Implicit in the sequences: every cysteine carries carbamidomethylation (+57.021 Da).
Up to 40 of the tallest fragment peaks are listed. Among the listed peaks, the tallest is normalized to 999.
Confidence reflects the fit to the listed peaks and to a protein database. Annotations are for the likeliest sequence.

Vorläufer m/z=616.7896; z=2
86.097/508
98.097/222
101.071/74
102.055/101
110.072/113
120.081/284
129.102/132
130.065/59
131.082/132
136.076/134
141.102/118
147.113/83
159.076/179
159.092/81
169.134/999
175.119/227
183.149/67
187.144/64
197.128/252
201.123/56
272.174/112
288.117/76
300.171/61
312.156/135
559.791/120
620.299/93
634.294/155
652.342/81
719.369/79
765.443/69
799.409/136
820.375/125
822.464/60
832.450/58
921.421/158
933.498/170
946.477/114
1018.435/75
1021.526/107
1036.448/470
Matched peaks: 102.055 immonium E; 159.092 immonium W; 169.134 a2; 175.119 y1; 197.128 b2; 312.156 b3; 634.294 y5; 820.375 y6; 921.421 y7; 1018.435 y8-H2O; 1036.448 y8
Plausible peptides:
- (+26.02)-AVDTWSWGER	likely
Precursor neutral mass: 1231.565 Da

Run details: The material is from Homo sapiens. Ultracentrifugation and iodixanol gradient isolation, RIPA lysis, SDS-PAGE gel run-in, in-gel trypsin digestion, C18 nanoLC 180 min gradient, Q Exactive Plus data-dependent MS/MS. The protease used was trypsin. Instrument: Q Exactive Plus, HCD.